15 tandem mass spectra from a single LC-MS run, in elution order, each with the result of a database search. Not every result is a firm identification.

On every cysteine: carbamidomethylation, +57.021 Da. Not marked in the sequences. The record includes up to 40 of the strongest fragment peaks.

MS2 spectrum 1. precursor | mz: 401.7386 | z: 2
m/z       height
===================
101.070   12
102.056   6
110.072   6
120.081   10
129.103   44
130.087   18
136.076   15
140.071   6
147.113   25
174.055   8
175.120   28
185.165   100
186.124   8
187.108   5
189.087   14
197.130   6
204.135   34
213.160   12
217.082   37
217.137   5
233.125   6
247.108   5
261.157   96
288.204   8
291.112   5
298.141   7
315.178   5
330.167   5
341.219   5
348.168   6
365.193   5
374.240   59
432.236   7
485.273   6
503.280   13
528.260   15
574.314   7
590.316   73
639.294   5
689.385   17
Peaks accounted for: y1 +K = 147.113, y2 +G = 204.135, y3 +G = 261.157, y4 +I = 374.240, y5 +E = 503.280, y6 +S = 590.316, y7 +V = 689.385, b2 +LV = 213.160, y1-H2O = 129.103, y1-NH3 = 130.087, y2-H2O = 186.124, y2-NH3 = 187.108, y5-H2O = 485.273, a2 = 185.165, internal SE-CO = 189.087, internal SE = 217.082, internal SEI = 330.167, imm E = 102.056
Interpretation: LVSEIGGK (99%)
Modified residues: none; Calculated monoisotopic mass: 801.4596 Da; Matched intensity: 76%; Bond coverage: 7 of 7; Neutral mass: 801.463 Da; Order not shown by the fragments: none

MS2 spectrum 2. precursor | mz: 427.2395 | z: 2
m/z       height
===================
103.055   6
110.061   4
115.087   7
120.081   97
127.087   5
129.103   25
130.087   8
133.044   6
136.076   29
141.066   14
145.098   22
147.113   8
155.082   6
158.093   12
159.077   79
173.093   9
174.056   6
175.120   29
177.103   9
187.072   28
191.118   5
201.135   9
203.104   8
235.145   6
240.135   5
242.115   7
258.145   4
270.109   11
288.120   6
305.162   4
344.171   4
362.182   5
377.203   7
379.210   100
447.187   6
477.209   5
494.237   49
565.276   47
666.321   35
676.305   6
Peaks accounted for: -
Interpretation: unidentified
Neutral mass: 852.464 Da
Part of the spectrum fits: DATADGFR (2+, m/z 426.70): y1 = 175.120, b2 = 187.072, b3 = 288.120, y3 = 379.210, y4 = 494.237, y5 = 565.276, y6 = 666.321

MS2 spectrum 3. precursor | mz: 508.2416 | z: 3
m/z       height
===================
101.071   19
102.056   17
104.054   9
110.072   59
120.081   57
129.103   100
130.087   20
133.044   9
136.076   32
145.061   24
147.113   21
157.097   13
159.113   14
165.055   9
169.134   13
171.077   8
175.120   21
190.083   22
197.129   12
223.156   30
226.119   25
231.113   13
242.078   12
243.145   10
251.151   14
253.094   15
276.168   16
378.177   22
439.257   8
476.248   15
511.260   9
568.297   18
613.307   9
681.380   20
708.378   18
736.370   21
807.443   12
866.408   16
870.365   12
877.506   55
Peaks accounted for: -
Interpretation: unknown
Neutral mass: 1521.703 Da

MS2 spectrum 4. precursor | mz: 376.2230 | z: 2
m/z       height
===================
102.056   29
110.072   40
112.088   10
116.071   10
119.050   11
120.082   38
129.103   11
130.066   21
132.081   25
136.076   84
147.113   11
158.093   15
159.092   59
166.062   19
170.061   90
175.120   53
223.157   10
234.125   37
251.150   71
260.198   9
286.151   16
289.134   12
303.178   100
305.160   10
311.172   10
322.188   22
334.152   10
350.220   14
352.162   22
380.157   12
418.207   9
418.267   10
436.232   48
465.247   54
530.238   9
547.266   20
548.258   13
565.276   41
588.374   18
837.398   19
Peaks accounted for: y1 +K = 147.113, y2 +L = 260.198, y4 +SA = 418.267, y6 +GI = 588.374, y1-H2O = 129.103, imm Y = 136.076
Interpretation: YGISALK (75%); else something unlisted (25%)
Neutral mass: 750.431 Da
Likely also present: LHVDPENFR (3+, m/z 376.19): y1 = 175.120, b2 = 251.150, y2 = 322.188, b3 = 350.220, y3 = 436.232, b4 = 465.247, y4 = 565.276

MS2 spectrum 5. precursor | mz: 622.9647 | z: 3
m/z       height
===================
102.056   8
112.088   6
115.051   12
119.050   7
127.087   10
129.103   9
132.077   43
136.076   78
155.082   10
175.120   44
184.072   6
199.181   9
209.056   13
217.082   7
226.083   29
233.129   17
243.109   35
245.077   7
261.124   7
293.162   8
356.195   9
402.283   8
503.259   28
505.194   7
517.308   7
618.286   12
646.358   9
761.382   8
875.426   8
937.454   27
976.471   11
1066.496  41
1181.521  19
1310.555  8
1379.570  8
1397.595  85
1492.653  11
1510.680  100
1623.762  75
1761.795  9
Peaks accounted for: -
Interpretation: none found
Neutral mass: 1865.872 Da
Part of the spectrum fits: NQLLSEDEYRDAQER (3+, m/z 622.63): y1 = 175.120, b2 = 243.109, b3 = 356.195, y4 = 503.259, y5 = 618.286, y7 = 937.454, y8 = 1066.496, y9 = 1181.521, y10 = 1310.555, y11 = 1397.595, y12 = 1510.680, y13 = 1623.762

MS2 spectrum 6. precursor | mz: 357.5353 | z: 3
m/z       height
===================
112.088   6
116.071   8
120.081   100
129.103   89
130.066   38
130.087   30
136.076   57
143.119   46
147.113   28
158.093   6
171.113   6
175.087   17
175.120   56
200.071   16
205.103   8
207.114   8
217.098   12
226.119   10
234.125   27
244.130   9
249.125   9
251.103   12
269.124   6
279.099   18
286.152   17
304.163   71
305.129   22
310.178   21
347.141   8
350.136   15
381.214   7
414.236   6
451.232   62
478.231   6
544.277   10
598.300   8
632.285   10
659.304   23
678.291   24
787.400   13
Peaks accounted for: y1 +K = 147.113, y2 +Y = 310.178, y3 +A = 381.214, y4 +Y = 544.277, y5 +D = 659.304, y6 +K = 787.400, b2 +LG = 171.113, y1-H2O = 129.103, y1-NH3 = 130.087, a2 = 143.119, internal DYA = 350.136, internal GLKD = 414.236, internal KDYA = 478.231, imm Y = 136.076
Interpretation: LGLKDYAYK (99%)
Modified residues: none; Calculated monoisotopic mass: 1069.5808 Da; Matched intensity: 38%; Bond coverage: 7 of 8; Neutral mass: 1069.584 Da; Order not shown by the fragments: L1-G2

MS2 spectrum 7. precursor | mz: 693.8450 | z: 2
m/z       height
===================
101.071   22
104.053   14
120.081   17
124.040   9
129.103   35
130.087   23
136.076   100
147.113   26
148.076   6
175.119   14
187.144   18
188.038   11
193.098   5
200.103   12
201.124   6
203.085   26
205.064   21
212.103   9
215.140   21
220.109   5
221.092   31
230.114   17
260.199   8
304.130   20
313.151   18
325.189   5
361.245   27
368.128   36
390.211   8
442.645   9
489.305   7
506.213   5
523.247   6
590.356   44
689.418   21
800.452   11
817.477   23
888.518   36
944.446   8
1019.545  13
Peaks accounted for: -
Interpretation: unidentified
Neutral mass: 1385.675 Da

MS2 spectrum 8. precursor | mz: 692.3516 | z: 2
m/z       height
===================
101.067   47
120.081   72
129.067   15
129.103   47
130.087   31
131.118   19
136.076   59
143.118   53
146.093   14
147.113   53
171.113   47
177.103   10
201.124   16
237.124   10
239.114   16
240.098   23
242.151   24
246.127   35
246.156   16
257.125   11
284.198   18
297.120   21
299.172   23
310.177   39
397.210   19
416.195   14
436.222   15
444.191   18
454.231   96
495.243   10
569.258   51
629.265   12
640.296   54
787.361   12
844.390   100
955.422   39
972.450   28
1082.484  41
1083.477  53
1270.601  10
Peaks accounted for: -
Interpretation: unknown
Neutral mass: 1382.689 Da

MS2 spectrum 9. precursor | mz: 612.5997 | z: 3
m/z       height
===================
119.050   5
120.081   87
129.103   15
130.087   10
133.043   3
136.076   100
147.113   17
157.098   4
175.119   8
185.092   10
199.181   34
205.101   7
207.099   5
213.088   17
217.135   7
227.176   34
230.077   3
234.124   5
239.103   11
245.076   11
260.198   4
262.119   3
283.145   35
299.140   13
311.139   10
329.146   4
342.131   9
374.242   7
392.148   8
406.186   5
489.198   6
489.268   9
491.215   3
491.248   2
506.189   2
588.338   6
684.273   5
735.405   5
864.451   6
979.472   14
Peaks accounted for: -
Interpretation: not identified
Neutral mass: 1834.777 Da
Part of the spectrum fits: FPDEFVDNLK (2+, m/z 612.30): y1 = 147.113, y2 = 260.198, y3 = 374.242, b4 = 489.198, y4 = 489.268, y5 = 588.338, y6 = 735.405, y7 = 864.451, y8 = 979.472

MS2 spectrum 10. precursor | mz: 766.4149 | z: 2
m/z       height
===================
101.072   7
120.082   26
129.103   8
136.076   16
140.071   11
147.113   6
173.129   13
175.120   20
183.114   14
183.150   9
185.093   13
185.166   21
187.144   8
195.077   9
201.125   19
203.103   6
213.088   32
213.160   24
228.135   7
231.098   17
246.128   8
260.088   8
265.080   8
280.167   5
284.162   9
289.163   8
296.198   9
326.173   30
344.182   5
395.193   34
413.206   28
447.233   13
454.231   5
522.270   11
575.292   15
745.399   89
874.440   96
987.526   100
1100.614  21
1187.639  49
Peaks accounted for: -
Interpretation: unknown
Neutral mass: 1530.815 Da
Part of the spectrum fits: ETISLLEGLQSANR (2+, m/z 765.91): y1 = 175.120, b2 = 231.098, y2 = 289.163, b3 = 344.182, y4 = 447.233, y5 = 575.292, y7 = 745.399, y8 = 874.440, y9 = 987.526, y11 = 1187.639

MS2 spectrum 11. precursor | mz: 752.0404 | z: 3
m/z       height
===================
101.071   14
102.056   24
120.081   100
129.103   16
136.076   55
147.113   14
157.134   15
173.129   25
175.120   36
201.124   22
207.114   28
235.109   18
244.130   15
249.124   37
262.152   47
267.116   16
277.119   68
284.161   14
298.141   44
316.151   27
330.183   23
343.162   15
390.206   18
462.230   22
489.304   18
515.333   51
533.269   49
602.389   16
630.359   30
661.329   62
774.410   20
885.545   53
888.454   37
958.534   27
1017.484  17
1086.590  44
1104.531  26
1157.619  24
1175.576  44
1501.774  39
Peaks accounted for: -
Interpretation: not identified
Neutral mass: 2253.099 Da

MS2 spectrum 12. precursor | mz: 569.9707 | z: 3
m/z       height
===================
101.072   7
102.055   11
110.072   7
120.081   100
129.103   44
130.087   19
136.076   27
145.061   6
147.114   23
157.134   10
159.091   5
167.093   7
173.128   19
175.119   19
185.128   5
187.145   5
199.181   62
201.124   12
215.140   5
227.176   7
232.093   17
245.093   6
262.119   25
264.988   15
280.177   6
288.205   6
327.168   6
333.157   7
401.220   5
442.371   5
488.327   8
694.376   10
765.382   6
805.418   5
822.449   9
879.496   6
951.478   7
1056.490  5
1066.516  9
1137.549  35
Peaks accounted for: y1 +K = 147.114, y6 = 822.449, y7 +E = 951.478, y8 +D = 1066.516, y9 +A = 1137.549, b2 +LI = 227.176, y1-H2O = 129.103, y1-NH3 = 130.087, y6-NH3 = 805.418, a2 = 199.181, internal SGS = 232.093, imm E = 102.055, imm Y = 136.076
Interpretation: LISGSLADEYRELNK (90%)
Modified residues: none; Calculated monoisotopic mass: 1706.8839 Da; Matched intensity: 46%; Bond coverage: 6 of 14; Neutral mass: 1706.890 Da; Order not shown by the fragments: S3-L6, Y10-N14

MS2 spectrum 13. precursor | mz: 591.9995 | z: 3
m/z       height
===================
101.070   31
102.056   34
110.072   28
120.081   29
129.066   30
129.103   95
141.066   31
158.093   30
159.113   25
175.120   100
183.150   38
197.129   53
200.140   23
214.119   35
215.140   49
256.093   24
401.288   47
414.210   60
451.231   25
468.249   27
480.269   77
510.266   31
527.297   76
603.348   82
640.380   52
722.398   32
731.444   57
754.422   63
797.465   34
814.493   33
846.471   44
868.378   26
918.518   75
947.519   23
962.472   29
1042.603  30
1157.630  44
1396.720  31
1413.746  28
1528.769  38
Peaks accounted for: -
Interpretation: no reliable match
Neutral mass: 1772.977 Da
Part of the spectrum fits: RQEILNATDKSDIIR (3+, m/z 591.33): y1 = 175.120, y3 = 401.288, b3 = 414.210, b4 = 527.297, y5 = 603.348, b5 = 640.380, y6 = 731.444, b6 = 754.422, y7 = 846.471, y8 = 947.519

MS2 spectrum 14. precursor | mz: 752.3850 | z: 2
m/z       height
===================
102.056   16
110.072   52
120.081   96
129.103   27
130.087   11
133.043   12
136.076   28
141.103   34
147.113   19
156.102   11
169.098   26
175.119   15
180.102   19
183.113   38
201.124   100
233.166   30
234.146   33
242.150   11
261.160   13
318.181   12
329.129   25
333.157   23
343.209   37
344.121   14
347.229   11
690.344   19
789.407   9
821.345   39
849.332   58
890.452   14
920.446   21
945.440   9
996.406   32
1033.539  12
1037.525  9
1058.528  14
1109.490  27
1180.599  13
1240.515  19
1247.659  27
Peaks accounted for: -
Interpretation: unknown
Neutral mass: 1502.755 Da
Part of the spectrum fits: EVPACYYGHFLMVNNDISK (3+, m/z 753.02): y1 = 147.113, y2 = 234.146, y3 = 347.229, y6 = 690.344, y7 = 789.407, y8 = 920.446, y9 = 1033.539, y10 = 1180.599

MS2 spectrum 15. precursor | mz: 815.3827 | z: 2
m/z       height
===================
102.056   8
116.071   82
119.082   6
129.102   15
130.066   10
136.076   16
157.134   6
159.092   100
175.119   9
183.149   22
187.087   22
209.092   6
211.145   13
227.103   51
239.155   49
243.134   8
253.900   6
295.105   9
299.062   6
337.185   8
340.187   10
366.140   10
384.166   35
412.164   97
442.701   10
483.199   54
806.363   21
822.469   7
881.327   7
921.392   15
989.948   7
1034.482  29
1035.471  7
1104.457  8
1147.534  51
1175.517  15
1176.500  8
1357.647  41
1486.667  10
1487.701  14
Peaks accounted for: -
Interpretation: none found
Neutral mass: 1628.751 Da

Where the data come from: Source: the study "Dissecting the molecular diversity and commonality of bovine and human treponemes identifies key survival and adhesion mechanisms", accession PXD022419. Recorded for this sample: organism: Treponema sp. T19; material: cell pellet. Enzyme: trypsin. The experiment used Q Exactive as its mass spectrometer.